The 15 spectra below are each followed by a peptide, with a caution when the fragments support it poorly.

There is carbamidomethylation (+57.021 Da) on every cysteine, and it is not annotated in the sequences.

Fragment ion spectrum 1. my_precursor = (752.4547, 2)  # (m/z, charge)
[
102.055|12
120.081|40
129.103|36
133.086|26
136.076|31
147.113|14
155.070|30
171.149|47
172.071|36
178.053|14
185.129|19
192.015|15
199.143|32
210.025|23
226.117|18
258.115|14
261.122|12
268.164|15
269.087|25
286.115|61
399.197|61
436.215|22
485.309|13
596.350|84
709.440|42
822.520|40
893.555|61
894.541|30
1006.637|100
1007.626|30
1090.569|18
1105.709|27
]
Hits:
* NGNLVLAILPQVRP: 99%
Formula: C68H118N20O18
Monoisotopic mass: 1502.8933 Da
Neutral mass: 1502.895 Da
Annotated peaks: b2 = 172.071, internal-LA = 185.129, internal-PQ = 226.117, b3-NH3 = 269.087, b3 = 286.115, b4 = 399.197, y5 = 596.350, y6 = 709.440, y7 = 822.520, y8 = 893.555, y9 = 1006.637, y10 = 1105.709

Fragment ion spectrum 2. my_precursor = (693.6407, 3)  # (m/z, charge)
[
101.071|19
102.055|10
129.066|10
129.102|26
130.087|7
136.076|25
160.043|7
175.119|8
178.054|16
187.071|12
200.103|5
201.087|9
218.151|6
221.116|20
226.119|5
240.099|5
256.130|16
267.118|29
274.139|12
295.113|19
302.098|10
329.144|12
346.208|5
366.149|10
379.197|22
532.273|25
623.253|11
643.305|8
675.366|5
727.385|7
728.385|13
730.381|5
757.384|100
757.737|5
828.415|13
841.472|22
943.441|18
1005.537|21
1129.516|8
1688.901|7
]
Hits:
* MYAEQAQQGEDAPQGEQAK: 99%
Formula: C85H131N25O34S
Monoisotopic mass: 2077.9011 Da
Neutral mass: 2077.900 Da
Annotated peaks: imm(Q) = 101.071, imm(E) = 102.055, y1-H2O = 129.102, y1-NH3 = 130.087, imm(Y) = 136.076, internal-GE = 187.071, internal-QA = 200.103, internal-AE = 201.087, y2 = 218.151, internal-PQ = 226.119, a2 = 267.118, b2 = 295.113, internal-GED = 302.098, internal-AEQ = 329.144, y3 = 346.208, b3 = 366.149, y7 2+ = 379.197, y5 = 532.273, b5 = 623.253, y6-NH3 = 643.305, y7 = 757.384, y8 = 828.415, y9 = 943.441, y11 = 1129.516

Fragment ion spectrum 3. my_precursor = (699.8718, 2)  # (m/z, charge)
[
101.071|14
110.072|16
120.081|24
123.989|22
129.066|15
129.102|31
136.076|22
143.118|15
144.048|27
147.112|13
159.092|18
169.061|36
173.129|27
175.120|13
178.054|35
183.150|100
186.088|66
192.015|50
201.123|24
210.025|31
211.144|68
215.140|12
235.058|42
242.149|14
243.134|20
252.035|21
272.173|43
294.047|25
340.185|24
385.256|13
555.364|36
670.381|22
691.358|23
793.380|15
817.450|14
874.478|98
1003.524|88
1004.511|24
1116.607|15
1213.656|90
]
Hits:
* GQPLEGFDAVIPR: 99%
Formula: C63H99N17O19
Monoisotopic mass: 1397.7303 Da
Neutral mass: 1397.729 Da
Annotated peaks: imm(Q) = 101.071, imm(F) = 120.081, b2-NH3 = 169.061, y1 = 175.120, internal-PL-CO = 183.150, b2 = 186.088, internal-PL = 211.144, internal-LE-CO = 215.140, internal-LE = 243.134, y2 = 272.173, internal-PLE = 340.185, y3 = 385.256, y5 = 555.364, y6 = 670.381, parent-NH3 2+ = 691.358, y7 = 817.450, y8 = 874.478, y9 = 1003.524, y10 = 1116.607, y11 = 1213.656

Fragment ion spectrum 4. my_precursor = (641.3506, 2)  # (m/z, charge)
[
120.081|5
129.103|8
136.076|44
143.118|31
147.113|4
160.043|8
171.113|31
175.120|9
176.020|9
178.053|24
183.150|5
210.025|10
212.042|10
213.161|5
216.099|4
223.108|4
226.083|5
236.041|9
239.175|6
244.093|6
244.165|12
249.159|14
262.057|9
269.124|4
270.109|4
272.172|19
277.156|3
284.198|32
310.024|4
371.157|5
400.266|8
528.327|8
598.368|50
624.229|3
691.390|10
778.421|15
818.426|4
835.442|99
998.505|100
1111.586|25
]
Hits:
* GLLYGSYQKPR: 99%
Formula: C59H92N16O16
Monoisotopic mass: 1280.6877 Da
Neutral mass: 1280.687 Da
Annotated peaks: imm(Y) = 136.076, a2 = 143.118, b2 = 171.113, y1 = 175.120, internal-LY-CO = 249.159, y2 = 272.172, internal-LY = 277.156, b3 = 284.198, y3 = 400.266, y4 = 528.327, y5 = 691.390, y6 = 778.421, y7 = 835.442, y8 = 998.505, y9 = 1111.586

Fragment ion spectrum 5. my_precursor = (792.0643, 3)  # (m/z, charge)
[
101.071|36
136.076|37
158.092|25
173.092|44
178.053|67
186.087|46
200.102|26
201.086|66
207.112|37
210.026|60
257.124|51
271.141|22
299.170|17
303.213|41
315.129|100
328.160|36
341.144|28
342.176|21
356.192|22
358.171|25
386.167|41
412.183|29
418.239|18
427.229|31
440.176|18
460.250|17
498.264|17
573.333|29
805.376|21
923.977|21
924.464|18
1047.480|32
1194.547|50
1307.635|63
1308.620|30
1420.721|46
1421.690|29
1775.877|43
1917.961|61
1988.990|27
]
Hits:
* AENAAAAGAAGVIIFNQGNTDDRK: 99%
Formula: C99H160N32O36
Monoisotopic mass: 2373.1673 Da
Neutral mass: 2373.171 Da
Annotated peaks: imm(Q) = 101.071, internal-NA-CO = 158.092, a2 = 173.092, internal-NA = 186.087, internal-AAG = 200.102, b2 = 201.086, internal-NAA = 257.124, internal-AAAG = 271.141, internal-AAGV = 299.170, y2 = 303.213, b3 = 315.129, internal-NAAA = 328.160, a4 = 358.171, b4 = 386.167, y3 = 418.239, b5-NH3 = 440.176, y7 = 805.376, y18 2+ = 923.977, y9 = 1047.480, y10 = 1194.547, y11 = 1307.635, y12 = 1420.721, y17 = 1775.877, y19 = 1917.961, y20 = 1988.990

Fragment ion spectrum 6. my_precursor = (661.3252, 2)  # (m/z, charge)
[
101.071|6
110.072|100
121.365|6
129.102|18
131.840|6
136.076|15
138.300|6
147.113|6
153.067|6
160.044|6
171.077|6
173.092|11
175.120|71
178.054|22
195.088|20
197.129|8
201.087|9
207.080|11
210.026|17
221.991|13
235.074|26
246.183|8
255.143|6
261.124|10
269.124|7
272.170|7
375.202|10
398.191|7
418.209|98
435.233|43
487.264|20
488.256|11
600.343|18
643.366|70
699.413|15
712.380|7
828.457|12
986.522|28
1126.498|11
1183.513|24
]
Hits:
* M(+15.99)STGTEVISQPR: 99%
Formula: C53H92N16O21S
Monoisotopic mass: 1320.6344 Da
Neutral mass: 1320.636 Da
Annotated peaks: imm(Q) = 101.071, b2-CH4SO = 171.077, y1 = 175.120, a2 = 207.080, b2 = 235.074, y2-NH3 = 255.143, y2 = 272.170, y4 = 487.264, y5 = 600.343, y6 = 699.413, y7 = 828.457, y9 = 986.522

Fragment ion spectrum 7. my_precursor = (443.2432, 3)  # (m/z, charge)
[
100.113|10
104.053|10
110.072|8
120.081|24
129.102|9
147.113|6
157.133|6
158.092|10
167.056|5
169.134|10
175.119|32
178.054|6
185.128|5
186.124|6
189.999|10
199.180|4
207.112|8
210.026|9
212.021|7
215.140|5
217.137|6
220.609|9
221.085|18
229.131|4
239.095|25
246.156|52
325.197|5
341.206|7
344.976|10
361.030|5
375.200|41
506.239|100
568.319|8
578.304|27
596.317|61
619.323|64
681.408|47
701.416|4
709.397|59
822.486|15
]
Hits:
* APRPSSILMEAR: 99%
Formula: C56H98N18O17S
Monoisotopic mass: 1326.7078 Da
Neutral mass: 1326.708 Da
Annotated peaks: imm(M) = 104.053, y1-NH3 = 158.092, y1 = 175.119, y2-NH3 = 229.131, y2 = 246.156, b3 = 325.197, y3 = 375.200, y4 = 506.239, a6 = 568.319, b6-H2O = 578.304, b6 = 596.317, y5 = 619.323, a7 = 681.408, b7 = 709.397, b8 = 822.486

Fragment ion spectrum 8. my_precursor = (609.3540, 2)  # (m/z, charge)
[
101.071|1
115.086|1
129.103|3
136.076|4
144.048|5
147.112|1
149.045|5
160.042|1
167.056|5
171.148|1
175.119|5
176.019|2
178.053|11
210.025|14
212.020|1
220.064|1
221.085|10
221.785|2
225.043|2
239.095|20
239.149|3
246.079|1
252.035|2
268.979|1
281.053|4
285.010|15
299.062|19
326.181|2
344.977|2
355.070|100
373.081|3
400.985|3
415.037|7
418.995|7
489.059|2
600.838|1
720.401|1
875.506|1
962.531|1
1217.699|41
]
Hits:
* VRLEYTIPAR: 90%
Formula: C55H92N16O15
Monoisotopic mass: 1216.6928 Da
Neutral mass: 1216.693 Da
Annotated peaks: imm(Y) = 136.076, y1 = 175.119, b2-NH3 = 239.149, y3-NH3 = 326.181, parent-NH3 2+ = 600.838, y6 = 720.401, b7 = 875.506, y8 = 962.531, parent = 1217.699

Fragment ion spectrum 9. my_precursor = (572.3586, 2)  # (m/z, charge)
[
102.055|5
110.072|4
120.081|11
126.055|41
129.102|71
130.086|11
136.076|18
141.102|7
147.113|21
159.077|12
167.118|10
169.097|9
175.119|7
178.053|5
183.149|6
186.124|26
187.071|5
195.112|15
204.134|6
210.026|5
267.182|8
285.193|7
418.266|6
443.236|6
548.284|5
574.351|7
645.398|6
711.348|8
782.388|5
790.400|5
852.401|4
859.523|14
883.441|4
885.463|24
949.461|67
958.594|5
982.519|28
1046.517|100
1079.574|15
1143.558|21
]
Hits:
* GKVTLAGVTIGK: 99%
Formula: C51H94N14O15
Monoisotopic mass: 1142.7023 Da
Neutral mass: 1142.703 Da
Annotated peaks: y1-H2O = 129.102, y1-NH3 = 130.086, y1 = 147.113, b2-NH3 = 169.097, b2 = 186.124, y2 = 204.134, b3-H2O = 267.182, b3 = 285.193, y4 = 418.266, y6 = 574.351, y7 = 645.398, y9 = 859.523, y10 = 958.594

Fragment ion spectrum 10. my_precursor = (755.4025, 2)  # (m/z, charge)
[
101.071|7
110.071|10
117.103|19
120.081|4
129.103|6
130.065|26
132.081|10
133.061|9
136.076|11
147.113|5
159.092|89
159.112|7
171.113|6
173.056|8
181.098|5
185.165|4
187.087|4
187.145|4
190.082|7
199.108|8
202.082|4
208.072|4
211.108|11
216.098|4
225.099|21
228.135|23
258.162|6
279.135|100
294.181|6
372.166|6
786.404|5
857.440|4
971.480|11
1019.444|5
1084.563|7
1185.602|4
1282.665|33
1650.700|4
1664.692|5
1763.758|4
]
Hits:
* VQPTLNAYLDTFK: 99%
Formula: C70H108N16O21
Monoisotopic mass: 1508.7875 Da
Neutral mass: 1508.790 Da
Annotated peaks: imm(Q) = 101.071, imm(F) = 120.081, y1-H2O = 129.103, imm(Y) = 136.076, y1 = 147.113, b2-NH3 = 211.108, b2 = 228.135, y2 = 294.181, y6 = 786.404, y7 = 857.440, y8 = 971.480, y9 = 1084.563, y10 = 1185.602, y11 = 1282.665

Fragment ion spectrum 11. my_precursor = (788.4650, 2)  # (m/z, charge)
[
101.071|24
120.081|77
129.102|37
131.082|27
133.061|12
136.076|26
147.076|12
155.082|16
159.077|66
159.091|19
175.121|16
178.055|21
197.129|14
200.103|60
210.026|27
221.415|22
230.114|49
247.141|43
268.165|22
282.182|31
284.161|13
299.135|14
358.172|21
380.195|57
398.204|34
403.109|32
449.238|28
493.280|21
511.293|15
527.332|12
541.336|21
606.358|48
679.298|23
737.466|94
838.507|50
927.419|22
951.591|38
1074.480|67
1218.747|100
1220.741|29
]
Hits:
* SAAQPGILTPIPVVGR: 99%
Formula: C71H122N20O20
Monoisotopic mass: 1574.9144 Da
Neutral mass: 1574.915 Da
Annotated peaks: imm(Q) = 101.071, a2 = 131.082, b2 = 159.077, y1 = 175.121, b3 = 230.114, internal-PGI = 268.165, b4 = 358.172, y5 = 527.332, y7 = 737.466, y8 = 838.507, y9 = 951.591, y12 = 1218.747

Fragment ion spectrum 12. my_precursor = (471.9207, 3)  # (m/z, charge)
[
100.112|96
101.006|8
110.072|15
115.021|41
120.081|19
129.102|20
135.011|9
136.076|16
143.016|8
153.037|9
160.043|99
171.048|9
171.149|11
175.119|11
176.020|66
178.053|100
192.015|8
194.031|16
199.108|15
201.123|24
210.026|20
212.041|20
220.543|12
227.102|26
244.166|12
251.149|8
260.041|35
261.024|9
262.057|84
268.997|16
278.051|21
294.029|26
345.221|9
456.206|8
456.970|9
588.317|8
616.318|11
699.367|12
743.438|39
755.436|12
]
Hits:
* DIHIHVPEGATPK: 90%
Formula: C63H100N18O19
Monoisotopic mass: 1412.7412 Da
Neutral mass: 1412.740 Da
Annotated peaks: imm(H) = 110.072, y1-H2O = 129.102, a2 = 201.123, y2 = 244.166, b5 = 616.318, y7 = 699.367

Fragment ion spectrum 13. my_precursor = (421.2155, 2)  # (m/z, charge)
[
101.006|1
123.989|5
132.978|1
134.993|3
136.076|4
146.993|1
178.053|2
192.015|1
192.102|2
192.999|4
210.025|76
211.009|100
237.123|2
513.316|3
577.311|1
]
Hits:
* YTAAIM(+15.99)R: 60%
Neutral mass: 840.416 Da
Annotated peaks: imm(Y) = 136.076, a2 = 237.123, y5-CH4SO = 513.316, y5 = 577.311

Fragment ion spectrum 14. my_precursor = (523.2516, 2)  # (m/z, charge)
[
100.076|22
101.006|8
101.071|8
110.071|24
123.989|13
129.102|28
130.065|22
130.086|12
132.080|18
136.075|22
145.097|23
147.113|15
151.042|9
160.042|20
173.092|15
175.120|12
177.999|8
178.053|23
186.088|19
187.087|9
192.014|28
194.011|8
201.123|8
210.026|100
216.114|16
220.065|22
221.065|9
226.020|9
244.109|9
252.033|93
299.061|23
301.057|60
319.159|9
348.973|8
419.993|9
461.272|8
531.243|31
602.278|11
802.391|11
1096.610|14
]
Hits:
* GWSIAPDGDK: 90%
Formula: C46H68N12O16
Monoisotopic mass: 1044.4876 Da
Neutral mass: 1044.489 Da
Annotated peaks: y1-H2O = 129.102, y1-NH3 = 130.086, y1 = 147.113, a2 = 216.114, b2 = 244.109, y3 = 319.159, y5 = 531.243, y6 = 602.278, y8 = 802.391

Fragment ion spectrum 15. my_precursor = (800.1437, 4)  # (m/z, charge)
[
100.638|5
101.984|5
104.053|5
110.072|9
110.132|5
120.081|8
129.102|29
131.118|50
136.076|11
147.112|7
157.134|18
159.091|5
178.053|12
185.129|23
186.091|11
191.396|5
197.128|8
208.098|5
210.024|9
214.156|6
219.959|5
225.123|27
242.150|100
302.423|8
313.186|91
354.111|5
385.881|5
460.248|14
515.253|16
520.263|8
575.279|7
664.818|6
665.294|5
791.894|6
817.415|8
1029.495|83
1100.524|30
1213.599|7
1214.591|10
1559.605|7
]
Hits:
* LQAIVDSAEKDGVHFDQMIAPDNKDGQQK: 90%
Formula: C136H217N39O48S
Monoisotopic mass: 3196.5459 Da
Neutral mass: 3196.546 Da
Annotated peaks: imm(M) = 104.053, imm(H) = 110.072, imm(F) = 120.081, y1-H2O = 129.102, y1 = 147.112, internal-AI-CO = 157.134, internal-AI = 185.129, a2 = 214.156, b2-NH3 = 225.123, b2 = 242.150, b3 = 313.186, y4 = 460.248, y9 2+ = 515.253, y5 = 575.279, y7 = 817.415, y9 = 1029.495, y10 = 1100.524, y11 = 1213.599

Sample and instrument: Digestion of the proteins employed trypsin. MS/MS acquired on Orbitrap Fusion. Where isotope peaks gave a fragment's charge, it was converted to its singly charged m/z.